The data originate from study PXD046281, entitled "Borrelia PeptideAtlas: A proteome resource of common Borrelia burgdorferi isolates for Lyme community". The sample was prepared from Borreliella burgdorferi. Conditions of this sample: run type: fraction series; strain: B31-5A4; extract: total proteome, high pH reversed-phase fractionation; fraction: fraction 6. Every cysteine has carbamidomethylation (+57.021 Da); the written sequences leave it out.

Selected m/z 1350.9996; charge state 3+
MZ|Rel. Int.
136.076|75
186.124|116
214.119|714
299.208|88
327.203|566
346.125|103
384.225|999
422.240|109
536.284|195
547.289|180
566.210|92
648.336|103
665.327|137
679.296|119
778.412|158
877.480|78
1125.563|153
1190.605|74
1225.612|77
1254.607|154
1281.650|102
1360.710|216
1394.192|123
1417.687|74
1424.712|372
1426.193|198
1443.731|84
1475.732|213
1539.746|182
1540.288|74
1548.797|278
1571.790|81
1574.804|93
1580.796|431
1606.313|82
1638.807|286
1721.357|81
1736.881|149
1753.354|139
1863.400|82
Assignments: none
Sequence: unknown
Neutral mass: 4049.977 Da